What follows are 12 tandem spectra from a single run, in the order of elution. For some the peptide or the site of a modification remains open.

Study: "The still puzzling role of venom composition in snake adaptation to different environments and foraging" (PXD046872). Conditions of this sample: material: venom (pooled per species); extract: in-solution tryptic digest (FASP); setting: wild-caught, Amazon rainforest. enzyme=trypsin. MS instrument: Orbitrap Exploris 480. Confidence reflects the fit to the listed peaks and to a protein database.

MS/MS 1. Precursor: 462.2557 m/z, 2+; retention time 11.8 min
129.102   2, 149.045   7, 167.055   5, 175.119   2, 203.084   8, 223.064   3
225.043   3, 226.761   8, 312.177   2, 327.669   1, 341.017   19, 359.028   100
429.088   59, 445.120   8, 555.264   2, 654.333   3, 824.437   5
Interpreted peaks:
m/z 129.102: a2
m/z 175.119: y1
m/z 312.177: y2
m/z 327.669: y5(2+)
m/z 555.264: y4
m/z 654.333: y5
m/z 824.437: y7
Best hit: VGIVQDHR, probability 90%
Formula: C39H66N14O12
Peptide ends: one end was not made by the enzyme
Residues whose order the peaks leave open: G2-I3, Q5-D6

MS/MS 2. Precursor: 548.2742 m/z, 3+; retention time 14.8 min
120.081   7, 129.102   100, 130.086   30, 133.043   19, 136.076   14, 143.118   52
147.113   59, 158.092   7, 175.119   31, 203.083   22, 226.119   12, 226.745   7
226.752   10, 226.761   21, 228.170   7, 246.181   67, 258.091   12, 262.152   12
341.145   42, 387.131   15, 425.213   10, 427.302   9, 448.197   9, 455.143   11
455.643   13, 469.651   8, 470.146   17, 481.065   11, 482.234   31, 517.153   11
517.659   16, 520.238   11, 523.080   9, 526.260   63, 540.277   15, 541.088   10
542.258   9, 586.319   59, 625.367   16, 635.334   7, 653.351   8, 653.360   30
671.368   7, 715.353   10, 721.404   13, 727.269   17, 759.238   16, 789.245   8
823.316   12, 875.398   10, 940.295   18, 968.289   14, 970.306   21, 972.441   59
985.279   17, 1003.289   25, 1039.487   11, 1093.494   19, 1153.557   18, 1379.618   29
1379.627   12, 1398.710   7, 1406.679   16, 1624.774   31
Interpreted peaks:
m/z 129.102: y1-18
m/z 130.086: y1-17
m/z 133.043: immonium C(cam)
m/z 147.113: y1
m/z 228.170: y2-18
m/z 246.181: y2
m/z 341.145: internal-PQD
m/z 387.131: internal-PC[Carbamidomethyl]E
m/z 427.302: internal-GKKI
m/z 520.238: b9-18(2+)
m/z 540.277: b5-18
m/z 586.319: y5
m/z 653.360: b6-18
m/z 671.368: b6
m/z 715.353: y6
m/z 727.269: internal-PC[Carbamidomethyl]EPQD
m/z 875.398: y7
m/z 972.441: y8
m/z 1039.487: b9-18
m/z 1379.627: b12-18
Best hit: EN[Deamidated]GKKIPC[Carbamidomethyl]EPQDVK, probability 85% or something else, probability 15%
Formula: C69H115N19O25S
Residues whose order the peaks leave open: E1-I6, P10-D12

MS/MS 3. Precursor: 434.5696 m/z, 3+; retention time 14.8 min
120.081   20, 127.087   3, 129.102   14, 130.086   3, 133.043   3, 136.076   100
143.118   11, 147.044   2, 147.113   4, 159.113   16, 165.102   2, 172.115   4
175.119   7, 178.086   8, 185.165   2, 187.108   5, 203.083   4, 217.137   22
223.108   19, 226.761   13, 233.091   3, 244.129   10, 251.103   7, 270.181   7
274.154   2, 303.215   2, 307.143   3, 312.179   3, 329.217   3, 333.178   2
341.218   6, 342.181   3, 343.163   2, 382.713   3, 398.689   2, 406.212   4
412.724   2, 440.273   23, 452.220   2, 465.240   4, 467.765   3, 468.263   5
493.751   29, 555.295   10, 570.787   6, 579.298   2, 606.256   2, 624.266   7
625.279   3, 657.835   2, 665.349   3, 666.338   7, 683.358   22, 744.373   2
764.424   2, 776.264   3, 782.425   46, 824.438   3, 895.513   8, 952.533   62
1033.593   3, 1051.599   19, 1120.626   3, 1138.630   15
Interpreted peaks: none
Best hit: unidentified

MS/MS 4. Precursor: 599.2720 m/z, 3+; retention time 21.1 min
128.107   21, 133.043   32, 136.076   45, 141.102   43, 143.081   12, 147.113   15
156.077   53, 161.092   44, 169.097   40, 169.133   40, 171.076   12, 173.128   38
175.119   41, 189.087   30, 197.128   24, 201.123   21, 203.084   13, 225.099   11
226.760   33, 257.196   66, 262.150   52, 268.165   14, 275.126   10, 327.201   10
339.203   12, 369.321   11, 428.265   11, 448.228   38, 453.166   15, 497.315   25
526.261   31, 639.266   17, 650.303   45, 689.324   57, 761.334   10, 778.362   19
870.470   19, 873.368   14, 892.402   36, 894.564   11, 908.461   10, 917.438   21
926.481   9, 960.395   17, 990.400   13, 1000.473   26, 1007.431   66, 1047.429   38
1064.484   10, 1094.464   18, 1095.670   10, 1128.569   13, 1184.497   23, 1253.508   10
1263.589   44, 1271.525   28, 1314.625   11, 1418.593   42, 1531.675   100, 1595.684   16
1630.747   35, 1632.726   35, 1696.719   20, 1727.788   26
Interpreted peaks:
m/z 133.043: immonium C(cam)
m/z 136.076: immonium Y
m/z 173.128: a2
m/z 175.119: y1
m/z 201.123: b2
m/z 262.150: y2
m/z 526.261: y4
m/z 689.324: y5
m/z 917.438: y7
m/z 1000.473: y8-64
m/z 1128.569: y9-64
m/z 1253.508: b11-17
m/z 1263.589: y10
m/z 1314.625: y11-64
m/z 1531.675: y13-64
m/z 1595.684: y13
m/z 1632.726: y14-64
m/z 1696.719: y14
Best hit: VTGC[Carbamidomethyl]N[Deamidated]AKM[Oxidation]DIYTYSR, probability 85% or something else, probability 15%
Formula: C75H118N20O27S2
Residues whose order the peaks leave open: G3-N5, A6-M8, D9-I10, T12-Y13

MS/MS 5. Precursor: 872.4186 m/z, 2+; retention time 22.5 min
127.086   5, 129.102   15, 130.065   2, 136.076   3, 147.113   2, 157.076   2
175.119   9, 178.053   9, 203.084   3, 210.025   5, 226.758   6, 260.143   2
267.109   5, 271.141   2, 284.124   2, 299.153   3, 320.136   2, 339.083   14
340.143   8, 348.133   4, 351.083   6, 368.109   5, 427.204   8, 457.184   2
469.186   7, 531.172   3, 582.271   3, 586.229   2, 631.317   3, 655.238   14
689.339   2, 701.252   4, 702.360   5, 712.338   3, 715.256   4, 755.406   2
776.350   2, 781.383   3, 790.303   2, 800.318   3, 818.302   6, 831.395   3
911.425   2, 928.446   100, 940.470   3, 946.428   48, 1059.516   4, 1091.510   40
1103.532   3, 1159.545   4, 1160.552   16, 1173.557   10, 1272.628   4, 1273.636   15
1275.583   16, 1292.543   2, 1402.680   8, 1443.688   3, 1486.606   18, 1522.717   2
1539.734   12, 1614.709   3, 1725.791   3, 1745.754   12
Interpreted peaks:
m/z 136.076: immonium Y
m/z 175.119: y1
m/z 203.084: b2
m/z 340.143: b3
m/z 427.204: y3
m/z 469.186: b4
m/z 582.271: b5
m/z 712.338: y6
m/z 1159.545: y10
m/z 1160.552: y10 M+1
m/z 1272.628: y11
m/z 1273.636: y11 M+1
Best hit: MAHELGYNLGIDHDR via the M+3 peak, probability 65% or something else, probability 35%

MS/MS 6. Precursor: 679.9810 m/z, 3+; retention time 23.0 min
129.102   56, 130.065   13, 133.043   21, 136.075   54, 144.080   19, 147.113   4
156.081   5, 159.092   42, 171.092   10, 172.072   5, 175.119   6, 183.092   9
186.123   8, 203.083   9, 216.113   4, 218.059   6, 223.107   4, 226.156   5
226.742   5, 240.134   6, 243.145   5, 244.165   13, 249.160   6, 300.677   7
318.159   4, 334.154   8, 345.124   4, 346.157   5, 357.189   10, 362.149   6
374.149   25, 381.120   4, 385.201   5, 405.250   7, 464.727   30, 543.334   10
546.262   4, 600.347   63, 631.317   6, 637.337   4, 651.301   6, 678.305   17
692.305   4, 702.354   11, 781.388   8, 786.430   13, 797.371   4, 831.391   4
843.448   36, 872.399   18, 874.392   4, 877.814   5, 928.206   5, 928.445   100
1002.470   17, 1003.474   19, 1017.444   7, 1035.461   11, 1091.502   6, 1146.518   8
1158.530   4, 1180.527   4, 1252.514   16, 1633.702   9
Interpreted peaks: none
Best hit: unidentified

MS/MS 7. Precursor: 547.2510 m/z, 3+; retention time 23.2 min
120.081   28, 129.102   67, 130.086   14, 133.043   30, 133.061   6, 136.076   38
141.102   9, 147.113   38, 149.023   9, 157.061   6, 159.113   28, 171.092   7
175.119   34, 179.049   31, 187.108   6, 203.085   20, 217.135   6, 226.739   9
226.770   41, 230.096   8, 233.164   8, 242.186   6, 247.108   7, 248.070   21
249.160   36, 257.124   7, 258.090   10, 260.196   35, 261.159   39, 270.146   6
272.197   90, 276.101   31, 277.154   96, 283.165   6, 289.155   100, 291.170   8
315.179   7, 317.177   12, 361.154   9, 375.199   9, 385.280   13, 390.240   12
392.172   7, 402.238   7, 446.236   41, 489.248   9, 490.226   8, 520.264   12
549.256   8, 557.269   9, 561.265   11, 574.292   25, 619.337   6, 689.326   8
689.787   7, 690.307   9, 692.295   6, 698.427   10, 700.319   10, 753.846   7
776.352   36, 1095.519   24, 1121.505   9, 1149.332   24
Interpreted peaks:
m/z 133.043: immonium C(cam)
m/z 175.119: y1
m/z 248.070: b2
m/z 361.154: b3
m/z 446.236: y4
m/z 557.269: y5-18
m/z 689.326: y6
m/z 776.352: y7
Best hit: SC[Carbamidomethyl]IMSATISNEPSSR, probability 90%
Formula: C64H110N20O26S2
Peptide ends: one end was not made by the enzyme
Residues whose order the peaks leave open: S1-C2, M4-I8, N10-E11, P12-S14

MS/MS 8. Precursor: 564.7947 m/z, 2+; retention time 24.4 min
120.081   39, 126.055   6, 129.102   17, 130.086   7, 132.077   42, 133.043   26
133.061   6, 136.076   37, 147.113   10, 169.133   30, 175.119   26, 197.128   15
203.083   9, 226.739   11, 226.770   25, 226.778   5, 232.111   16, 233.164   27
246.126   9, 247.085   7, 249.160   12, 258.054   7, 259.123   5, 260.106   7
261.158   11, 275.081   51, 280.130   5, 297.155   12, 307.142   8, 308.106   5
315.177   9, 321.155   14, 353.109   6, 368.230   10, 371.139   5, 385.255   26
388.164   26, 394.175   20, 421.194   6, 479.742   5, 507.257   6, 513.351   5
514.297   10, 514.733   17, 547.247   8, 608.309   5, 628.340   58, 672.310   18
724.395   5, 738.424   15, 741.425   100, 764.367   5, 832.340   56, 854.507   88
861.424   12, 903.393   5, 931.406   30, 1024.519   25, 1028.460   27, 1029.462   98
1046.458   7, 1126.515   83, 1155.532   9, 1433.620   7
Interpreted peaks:
m/z 133.043: immonium C(cam)
m/z 175.119: y1
m/z 247.085: a2
m/z 258.054: b2-17
m/z 275.081: b2
m/z 368.230: y3-17
m/z 371.139: b3-17
m/z 385.255: y3
m/z 388.164: b3
m/z 514.297: y4
m/z 628.340: y5
m/z 724.395: y6-17
m/z 741.425: y6
m/z 854.507: y7
Best hit: NC[Carbamidomethyl]LLNEPLR, probability 99%
Formula: C47H81N15O15S
Peptide ends: one end was not made by the enzyme
Residues whose order the peaks leave open: N1-C2, P7-L8

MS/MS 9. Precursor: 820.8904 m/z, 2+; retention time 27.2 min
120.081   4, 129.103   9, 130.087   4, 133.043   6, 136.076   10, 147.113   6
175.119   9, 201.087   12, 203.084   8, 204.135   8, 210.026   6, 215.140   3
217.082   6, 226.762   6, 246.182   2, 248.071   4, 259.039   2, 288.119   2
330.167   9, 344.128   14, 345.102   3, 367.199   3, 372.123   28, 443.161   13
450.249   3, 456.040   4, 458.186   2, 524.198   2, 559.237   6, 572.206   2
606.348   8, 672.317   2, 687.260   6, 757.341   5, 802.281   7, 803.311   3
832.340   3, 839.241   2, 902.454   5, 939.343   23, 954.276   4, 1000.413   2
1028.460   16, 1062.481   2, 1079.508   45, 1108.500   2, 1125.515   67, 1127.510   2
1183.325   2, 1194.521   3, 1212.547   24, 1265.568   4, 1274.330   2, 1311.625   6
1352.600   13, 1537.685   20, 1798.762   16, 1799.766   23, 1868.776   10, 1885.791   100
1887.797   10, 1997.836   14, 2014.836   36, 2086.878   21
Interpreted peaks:
m/z 133.043: immonium C(cam)
m/z 136.076: immonium Y
m/z 175.119: y1
m/z 217.082: b2
m/z 330.167: b3
m/z 672.317: y5
m/z 832.340: y6
m/z 1028.460: y8
m/z 1125.515: y9
m/z 1212.547: y10
m/z 1311.625: y11
Best hit: TDIVSPPVC[Carbamidomethyl]GNYYR, probability 99%
Formula: C72H109N19O23S
Peptide ends: one end was not made by the enzyme
Residues whose order the peaks leave open: T1-D2, P7-V8, G10-Y13

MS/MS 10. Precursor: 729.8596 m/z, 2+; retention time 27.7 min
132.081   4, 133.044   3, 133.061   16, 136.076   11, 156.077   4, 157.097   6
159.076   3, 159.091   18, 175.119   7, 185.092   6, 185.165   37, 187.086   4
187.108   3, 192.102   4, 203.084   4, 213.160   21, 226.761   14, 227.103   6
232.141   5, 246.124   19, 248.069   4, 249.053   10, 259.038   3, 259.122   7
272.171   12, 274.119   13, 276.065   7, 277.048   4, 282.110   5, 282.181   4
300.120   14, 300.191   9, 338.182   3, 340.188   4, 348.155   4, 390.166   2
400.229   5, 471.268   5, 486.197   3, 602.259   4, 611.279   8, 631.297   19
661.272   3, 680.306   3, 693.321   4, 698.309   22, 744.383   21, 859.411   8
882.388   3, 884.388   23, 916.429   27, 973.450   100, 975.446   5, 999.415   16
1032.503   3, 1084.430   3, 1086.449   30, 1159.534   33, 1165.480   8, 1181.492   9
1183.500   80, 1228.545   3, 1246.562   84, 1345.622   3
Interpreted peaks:
m/z 133.044: immonium C(cam)
m/z 159.091: immonium W
m/z 175.119: y1
m/z 185.165: a2
m/z 187.108: internal-VS
m/z 213.160: b2
m/z 246.124: internal-SW-28
m/z 272.171: y2
m/z 274.119: internal-SW
m/z 282.181: b3-18
m/z 300.191: b3
m/z 400.229: y3
m/z 471.268: y4
m/z 631.297: y5
m/z 744.383: y6
m/z 859.411: y7
m/z 916.429: y8
m/z 973.450: y9
m/z 1159.534: y10
m/z 1228.545: y11-18
m/z 1246.562: y11
m/z 1345.622: y12
Best hit: IVSWGGDIC[Carbamidomethyl]AQPR, probability 99%
Formula: C63H99N19O19S
Peptide ends: one end was not made by the enzyme
Residues whose order the peaks leave open: none

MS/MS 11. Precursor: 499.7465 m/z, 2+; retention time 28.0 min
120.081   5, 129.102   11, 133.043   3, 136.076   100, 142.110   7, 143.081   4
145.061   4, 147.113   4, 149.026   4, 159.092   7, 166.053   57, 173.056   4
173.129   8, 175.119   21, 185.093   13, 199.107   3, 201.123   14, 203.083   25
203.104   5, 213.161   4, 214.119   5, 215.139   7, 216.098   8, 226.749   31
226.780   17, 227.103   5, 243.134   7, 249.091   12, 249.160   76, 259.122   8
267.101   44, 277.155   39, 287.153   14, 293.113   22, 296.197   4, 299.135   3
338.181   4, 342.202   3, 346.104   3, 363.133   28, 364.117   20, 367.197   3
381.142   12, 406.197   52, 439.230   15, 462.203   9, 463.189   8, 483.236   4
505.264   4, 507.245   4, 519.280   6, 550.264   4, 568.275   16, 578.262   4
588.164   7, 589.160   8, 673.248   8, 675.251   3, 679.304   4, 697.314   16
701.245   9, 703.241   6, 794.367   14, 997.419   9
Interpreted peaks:
m/z 136.076: immonium Y
m/z 166.053: y1
m/z 203.104: y2-64
m/z 213.161: internal-IV
m/z 214.119: internal-VN
m/z 215.139: internal-EI-28
m/z 216.098: internal-NT
m/z 243.134: internal-EI
m/z 249.091: y2-18
m/z 249.160: a2
m/z 267.101: y2
m/z 277.155: b2
m/z 293.113: internal-YE
m/z 342.202: internal-EIV
m/z 363.133: y3-18
m/z 364.117: y3-17
m/z 381.142: y3
m/z 406.197: b3
m/z 462.203: y4-18
m/z 463.189: y4-17
m/z 505.264: internal-YEIV
m/z 519.280: b4
Best hit: IYEIVNTM[Oxidation], probability 99%
Formula: C44H71N9O15S
Peptide ends: one end was not made by the enzyme
Residues whose order the peaks leave open: I1-Y2

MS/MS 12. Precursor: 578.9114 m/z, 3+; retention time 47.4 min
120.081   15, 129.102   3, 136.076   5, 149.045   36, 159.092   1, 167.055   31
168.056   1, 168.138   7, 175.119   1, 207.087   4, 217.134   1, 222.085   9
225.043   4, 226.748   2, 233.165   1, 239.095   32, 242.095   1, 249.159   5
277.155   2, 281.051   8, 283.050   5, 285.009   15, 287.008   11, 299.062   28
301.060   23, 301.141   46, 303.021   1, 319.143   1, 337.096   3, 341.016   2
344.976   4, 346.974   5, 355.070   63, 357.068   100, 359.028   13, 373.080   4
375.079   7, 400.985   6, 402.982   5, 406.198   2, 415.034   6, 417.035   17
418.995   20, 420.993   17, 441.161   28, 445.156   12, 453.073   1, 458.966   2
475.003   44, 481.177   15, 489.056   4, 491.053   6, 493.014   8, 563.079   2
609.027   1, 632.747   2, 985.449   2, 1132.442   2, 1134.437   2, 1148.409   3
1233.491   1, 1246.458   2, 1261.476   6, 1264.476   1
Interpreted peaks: none
Best hit: unassigned